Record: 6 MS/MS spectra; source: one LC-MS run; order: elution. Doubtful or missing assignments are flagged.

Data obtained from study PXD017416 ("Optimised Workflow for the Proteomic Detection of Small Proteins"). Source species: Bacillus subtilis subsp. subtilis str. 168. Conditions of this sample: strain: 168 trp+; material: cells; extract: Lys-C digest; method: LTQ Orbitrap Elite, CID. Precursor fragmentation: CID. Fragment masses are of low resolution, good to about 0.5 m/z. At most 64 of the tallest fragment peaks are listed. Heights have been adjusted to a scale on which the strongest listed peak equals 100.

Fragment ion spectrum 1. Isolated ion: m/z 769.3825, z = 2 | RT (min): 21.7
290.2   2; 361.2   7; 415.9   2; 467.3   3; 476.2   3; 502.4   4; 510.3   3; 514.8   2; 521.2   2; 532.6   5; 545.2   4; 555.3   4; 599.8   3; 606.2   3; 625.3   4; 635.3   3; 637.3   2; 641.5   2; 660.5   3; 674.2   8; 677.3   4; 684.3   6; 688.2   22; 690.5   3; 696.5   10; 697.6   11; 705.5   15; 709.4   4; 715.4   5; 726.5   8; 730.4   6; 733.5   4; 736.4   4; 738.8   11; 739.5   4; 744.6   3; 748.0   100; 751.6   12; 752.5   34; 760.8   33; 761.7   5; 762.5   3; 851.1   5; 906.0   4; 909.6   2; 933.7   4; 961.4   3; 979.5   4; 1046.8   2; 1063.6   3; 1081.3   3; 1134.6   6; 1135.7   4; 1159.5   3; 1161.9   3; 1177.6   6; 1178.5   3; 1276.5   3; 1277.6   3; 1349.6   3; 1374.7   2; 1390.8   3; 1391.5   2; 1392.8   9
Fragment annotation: 760.8 is precursor-H2O 2+; 697.6 is y12 2+; 696.5 is b12 2+; 361.2 is y3; 1177.6 is b10; 715.4 is y6-H2O; 677.3 is b6; 933.7 is b8; 476.2 is y4; 1159.5 is b10-H2O; 1063.6 is y9-H2O; 1178.5 is b10 13C; 1276.5 is b11; 1374.7 is b12-NH3
Proposed peptides:
- [+43.0058]-TGVRGYKQEDVDK, fairly high
Modified residues: carbamylation on the N-terminus
Calculated monoisotopic mass: 1536.7532 Da
Precursor mass error: -1.8 ppm
Cleavages seen: 7 of 12
Order not fixed by the main ion series: G2-Y6, K7-Q8

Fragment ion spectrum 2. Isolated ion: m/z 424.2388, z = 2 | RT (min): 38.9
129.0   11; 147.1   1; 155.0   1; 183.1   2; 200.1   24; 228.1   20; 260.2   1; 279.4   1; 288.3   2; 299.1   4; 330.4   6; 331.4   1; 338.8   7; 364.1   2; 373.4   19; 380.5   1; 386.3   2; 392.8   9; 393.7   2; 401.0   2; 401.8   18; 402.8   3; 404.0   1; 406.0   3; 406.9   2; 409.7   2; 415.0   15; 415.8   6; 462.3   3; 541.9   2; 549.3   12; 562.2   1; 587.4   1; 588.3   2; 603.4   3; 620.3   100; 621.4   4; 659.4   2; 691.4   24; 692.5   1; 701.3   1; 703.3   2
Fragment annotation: 620.3 is y6; 200.1 is a2; 691.4 is y7; 228.1 is b2; 415.0 is precursor-H2O 2+; 549.3 is y5; 129.0 is a1 or y1-H2O; 621.4 is y6 13C; 299.1 is b3; 603.4 is y6-NH3; 462.3 is y4; 588.3 is b6; 260.2 is y2; 147.1 is y1; 692.5 is y7 13C
Proposed peptides:
- [+57.0215]-VAASMALK, medium

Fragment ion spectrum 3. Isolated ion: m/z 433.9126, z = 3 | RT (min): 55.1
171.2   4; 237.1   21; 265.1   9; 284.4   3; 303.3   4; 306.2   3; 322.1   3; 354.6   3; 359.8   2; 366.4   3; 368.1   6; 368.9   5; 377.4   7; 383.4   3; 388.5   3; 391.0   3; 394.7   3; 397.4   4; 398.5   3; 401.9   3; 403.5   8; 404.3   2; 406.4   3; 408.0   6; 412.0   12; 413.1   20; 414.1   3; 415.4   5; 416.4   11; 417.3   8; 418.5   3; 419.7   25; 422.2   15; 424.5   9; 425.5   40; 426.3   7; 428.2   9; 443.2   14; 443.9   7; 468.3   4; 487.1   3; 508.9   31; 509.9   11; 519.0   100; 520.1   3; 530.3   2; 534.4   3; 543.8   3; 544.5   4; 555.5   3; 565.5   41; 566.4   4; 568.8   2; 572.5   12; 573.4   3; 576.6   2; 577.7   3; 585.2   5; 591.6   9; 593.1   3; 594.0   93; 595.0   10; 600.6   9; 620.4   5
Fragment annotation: 594.0 is y10 2+; 565.5 is y9 2+; 508.9 is y8 2+; 443.2 is y7 2+; 428.2 is precursor-H2O 3+; 171.2 is b2
Proposed peptides:
- IGIMPGYIHKK[+43.0058], low
- IGIMPGYIHK[+43.0058]K, very low
The peaks do not settle the modification site.

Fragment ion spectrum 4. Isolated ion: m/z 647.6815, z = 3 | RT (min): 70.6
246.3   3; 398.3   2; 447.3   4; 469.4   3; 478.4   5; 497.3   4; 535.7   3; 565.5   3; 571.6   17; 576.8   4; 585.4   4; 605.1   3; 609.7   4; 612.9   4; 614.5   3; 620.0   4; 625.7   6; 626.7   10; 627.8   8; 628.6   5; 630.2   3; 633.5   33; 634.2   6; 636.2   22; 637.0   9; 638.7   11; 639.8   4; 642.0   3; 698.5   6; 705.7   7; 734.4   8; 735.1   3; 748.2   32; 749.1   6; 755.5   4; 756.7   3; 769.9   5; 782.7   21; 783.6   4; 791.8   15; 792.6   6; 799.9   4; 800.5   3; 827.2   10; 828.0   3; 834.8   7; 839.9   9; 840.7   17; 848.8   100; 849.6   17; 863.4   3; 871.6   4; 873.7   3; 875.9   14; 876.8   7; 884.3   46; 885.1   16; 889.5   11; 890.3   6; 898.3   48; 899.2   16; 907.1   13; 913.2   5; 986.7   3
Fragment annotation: 848.8 is b15 2+; 898.3 is b16 2+; 748.2 is b13 2+; 636.2 is y12 2+; 782.7 is b14-H2O 2+ or b14-NH3 2+; 571.6 is y15 3+ or y10 2+; 791.8 is b14 2+; 839.9 is b15-NH3 2+ or b15-H2O 2+; 698.5 is b12 2+; 478.4 is b8 2+; 585.4 is b10 2+; 447.3 is y4; 986.7 is y9; 246.3 is y2
Proposed peptides:
- [+43.0058]-GEWVRGARLTEPVSNVK, medium

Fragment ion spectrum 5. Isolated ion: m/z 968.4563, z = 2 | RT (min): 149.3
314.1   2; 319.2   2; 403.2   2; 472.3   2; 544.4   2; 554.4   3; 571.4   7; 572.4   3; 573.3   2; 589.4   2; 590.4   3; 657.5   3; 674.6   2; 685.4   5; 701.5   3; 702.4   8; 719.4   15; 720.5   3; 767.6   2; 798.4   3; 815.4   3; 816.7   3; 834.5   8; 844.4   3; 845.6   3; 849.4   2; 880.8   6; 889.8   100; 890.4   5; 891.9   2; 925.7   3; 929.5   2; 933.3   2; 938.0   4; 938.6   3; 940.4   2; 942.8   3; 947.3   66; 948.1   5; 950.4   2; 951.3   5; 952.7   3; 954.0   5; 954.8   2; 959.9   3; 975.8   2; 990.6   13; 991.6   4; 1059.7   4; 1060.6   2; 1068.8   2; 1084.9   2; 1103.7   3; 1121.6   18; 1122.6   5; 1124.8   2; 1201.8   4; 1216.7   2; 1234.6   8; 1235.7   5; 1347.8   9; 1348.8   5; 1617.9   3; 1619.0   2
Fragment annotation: 889.8 is y16 2+; 1121.6 is y10; 719.4 is y6; 990.6 is y9; 1347.8 is y12; 1234.6 is y11; 834.5 is y7; 702.4 is b6; 571.4 is b5-H2O; 1122.6 is y10 13C; 1235.7 is y11 13C; 1348.8 is y12 13C; 685.4 is b6-NH3; 991.6 is y9 13C; 815.4 is b7; 720.5 is y6 13C; 1617.9 is b14; 701.5 is y6-H2O; 1103.7 is y10-H2O; 590.4 is y5; 589.4 is b5; 1619.0 is b14 13C; 1216.7 is y11-H2O; 472.3 is b4-H2O; 767.6 is y14 2+; 319.2 is y3; 403.2 is b3
Proposed peptides:
- [+43.0058]-DPFSVLIMGVDERDGDK, fairly high
Modified residues: carbamylation on the N-terminus
Calculated monoisotopic mass: 1934.9044 Da
Precursor mass error: -3.3 ppm
Cleavages seen: 10 of 16
Order not fixed by the main ion series: P2-F3, S4-V5, G9-V10, R13-D14, G15-K17

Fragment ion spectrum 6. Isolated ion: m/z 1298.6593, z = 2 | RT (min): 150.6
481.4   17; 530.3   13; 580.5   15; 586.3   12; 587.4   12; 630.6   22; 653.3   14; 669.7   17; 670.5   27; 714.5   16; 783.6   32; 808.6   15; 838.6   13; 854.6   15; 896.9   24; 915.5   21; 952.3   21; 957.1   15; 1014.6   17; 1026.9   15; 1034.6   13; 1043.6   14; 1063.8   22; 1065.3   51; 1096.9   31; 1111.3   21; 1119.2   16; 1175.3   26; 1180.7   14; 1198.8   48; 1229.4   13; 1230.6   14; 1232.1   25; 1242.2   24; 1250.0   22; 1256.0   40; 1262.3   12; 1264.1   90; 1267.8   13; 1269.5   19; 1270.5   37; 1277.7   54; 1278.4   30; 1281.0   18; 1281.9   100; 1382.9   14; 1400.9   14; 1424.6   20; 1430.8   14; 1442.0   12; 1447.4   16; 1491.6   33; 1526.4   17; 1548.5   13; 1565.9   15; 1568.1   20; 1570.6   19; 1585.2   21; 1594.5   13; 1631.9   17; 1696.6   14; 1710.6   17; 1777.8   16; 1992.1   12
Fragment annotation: none
Proposed peptides: no reliable match